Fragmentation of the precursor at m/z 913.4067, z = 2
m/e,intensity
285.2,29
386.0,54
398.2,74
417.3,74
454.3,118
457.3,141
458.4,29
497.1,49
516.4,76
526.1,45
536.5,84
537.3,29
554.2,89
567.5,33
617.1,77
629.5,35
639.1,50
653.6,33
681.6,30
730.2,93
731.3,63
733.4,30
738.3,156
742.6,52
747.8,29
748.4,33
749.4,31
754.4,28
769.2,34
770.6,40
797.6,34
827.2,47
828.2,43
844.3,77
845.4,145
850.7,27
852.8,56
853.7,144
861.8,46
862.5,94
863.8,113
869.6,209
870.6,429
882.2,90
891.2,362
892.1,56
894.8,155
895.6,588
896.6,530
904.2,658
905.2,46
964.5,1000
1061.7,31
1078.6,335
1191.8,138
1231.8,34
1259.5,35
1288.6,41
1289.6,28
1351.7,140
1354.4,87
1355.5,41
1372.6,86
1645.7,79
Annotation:
b3-H2O 386.0
y3 454.3
b4-H2O 457.3
b4-H2O 13C 458.4
y4 567.5
b5-H2O 617.1
y5 681.6
y6 738.3
b6 748.4
y13^2+ 769.2
b7-H2O 844.3
b7-NH3 845.4
b7 862.5
prec-H2O^2+ 904.2
y8 964.5
y9-NH3 1061.7
y9 1078.6
y10 1191.8
b11 1259.5
y11 1351.7
b12 1372.6
b14 1645.7
Top candidate: EC[+57.0215]NAC[+57.0215]LNPEGNLC[+57.0215]IR[+6.0201] - 99%
Modified residues: carbamidomethylation on C2, carbamidomethylation on C5, carbamidomethylation on C13 and a heavy SILAC label on R15 | Precursor error: -1.3 ppm | Share of listed intensity explained: 45%

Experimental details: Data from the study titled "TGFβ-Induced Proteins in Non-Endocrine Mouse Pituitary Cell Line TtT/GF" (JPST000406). organism=Mus musculus. The sample: strain: TtT/GF; material: cultured cells; silac mix: vehicle (light) and SB431542 TGFβ receptor I inhibitor (heavy); fraction: fraction 4. The peptides come from proteins digested with trypsin. The data come from LTQ Orbitrap. Low-resolution MS/MS; allow 0.5 m/z on fragment masses.